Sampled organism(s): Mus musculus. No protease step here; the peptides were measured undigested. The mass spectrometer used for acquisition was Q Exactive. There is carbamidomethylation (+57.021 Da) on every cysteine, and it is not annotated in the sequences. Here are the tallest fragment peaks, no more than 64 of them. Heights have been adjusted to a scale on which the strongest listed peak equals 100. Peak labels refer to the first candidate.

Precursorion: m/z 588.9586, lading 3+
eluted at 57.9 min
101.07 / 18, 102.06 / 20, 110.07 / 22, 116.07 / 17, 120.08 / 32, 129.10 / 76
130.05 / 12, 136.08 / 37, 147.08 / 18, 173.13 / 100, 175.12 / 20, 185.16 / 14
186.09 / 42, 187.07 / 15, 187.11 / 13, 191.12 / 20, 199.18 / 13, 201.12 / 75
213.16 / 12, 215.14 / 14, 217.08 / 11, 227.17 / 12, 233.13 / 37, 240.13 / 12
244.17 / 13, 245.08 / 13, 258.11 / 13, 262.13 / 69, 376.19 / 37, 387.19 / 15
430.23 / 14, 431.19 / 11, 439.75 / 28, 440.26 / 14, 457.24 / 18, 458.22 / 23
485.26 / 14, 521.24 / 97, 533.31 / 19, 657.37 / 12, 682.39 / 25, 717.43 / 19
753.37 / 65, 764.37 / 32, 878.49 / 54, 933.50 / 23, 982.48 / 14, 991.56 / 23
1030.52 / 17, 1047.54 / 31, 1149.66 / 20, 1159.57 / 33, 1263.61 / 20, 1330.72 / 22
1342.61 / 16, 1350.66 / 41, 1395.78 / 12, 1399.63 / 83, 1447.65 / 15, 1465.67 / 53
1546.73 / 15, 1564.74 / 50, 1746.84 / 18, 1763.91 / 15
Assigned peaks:
y1 +R	175.12
y4 +TKE	533.31
y6 +AI	717.43
y8 +SE	933.50
y9 +N	1047.54
y11 +SE	1263.61
y13 +DS	1465.67
y14 +V	1564.74
b2 +SL	201.12
y9-NH3	1030.52
y13-H2O	1447.65
y14-H2O	1546.73
a2	173.13
E immonium	102.06
Best match: SLVDSSENSEAITKER (99%)
Theoretical neutral mass: 1763.8537 Da
Mass error: +0.1 ppm
Matched intensity: 27%
Cleavages seen: 8 of 15
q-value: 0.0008
From protein: Aftiphilin (Aftph, Q80WT5)
Location: 336-351
Neutral mass: 1763.854 Da
Stretches of unproven order: S1-L2, D4-S5, S6-E7, S9-E10, A11-I12, T13-E15